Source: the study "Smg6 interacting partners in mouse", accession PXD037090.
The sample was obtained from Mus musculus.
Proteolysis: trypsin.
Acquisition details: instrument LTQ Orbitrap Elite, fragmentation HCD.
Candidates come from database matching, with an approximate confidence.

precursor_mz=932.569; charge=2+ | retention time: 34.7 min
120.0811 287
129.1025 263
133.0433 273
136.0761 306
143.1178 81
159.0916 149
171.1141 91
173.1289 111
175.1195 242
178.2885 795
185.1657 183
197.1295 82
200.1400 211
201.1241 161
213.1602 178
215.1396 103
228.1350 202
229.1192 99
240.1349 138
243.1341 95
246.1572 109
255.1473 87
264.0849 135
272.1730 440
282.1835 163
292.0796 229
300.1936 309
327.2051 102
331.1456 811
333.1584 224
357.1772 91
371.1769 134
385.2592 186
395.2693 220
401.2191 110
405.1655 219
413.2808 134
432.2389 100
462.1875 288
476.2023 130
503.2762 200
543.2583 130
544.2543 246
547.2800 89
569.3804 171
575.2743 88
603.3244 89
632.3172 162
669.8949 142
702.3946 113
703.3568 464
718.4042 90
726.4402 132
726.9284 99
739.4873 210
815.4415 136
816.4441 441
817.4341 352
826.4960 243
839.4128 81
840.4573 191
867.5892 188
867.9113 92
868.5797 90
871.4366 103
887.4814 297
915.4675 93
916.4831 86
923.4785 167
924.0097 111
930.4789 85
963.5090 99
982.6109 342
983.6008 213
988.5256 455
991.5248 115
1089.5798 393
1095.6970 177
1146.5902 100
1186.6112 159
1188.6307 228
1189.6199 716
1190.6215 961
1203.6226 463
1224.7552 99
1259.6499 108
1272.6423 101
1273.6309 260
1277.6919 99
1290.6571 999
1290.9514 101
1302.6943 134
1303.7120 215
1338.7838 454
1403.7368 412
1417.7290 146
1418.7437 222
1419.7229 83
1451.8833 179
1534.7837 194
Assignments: 1338.7838 y12 | 272.1730 y2 | 982.6109 y9 | 300.1936 b3 | 826.4960 y15^2+ | 175.1195 y1 | 395.2693 b4-18 | 739.4873 y7 | 867.5892 y8 | 385.2592 y3 | 185.1657 a2 | 213.1602 b2 | 1095.6970 y10 | 569.3804 y5 | 282.1835 b3-18 | 669.8949 y12^2+ | 413.2808 b4 | 726.4402 y13^2+ | 357.1772 internal-IDQ | 255.1473 y2-17
Possible peptides: {"LVSIIDQIDKAVAIIPR": "99%"}
PTMs: none | Molecular formula: C85H150N22O24 | Share of listed intensity explained: 20% | Bond coverage: 12 of 16 | Observed mass: 1863.123 Da
Another precursor seems to contribute: AVC(cam)MLSNTTAIAEAWAR [z=2] - 171.1141 b2 | 246.1572 y2 | 331.1456 b3 | 432.2389 y3 | 462.1875 b4 | 503.2762 y4 | 575.2743 b5 | 632.3172 y5 | 703.3568 y6 | 816.4441 y7 | 887.4814 y8 | 988.5256 y9 | 1089.5798 y10 | 1203.6226 y11 | 1290.6571 y12 | 1403.7368 y13 | 1534.7837 y14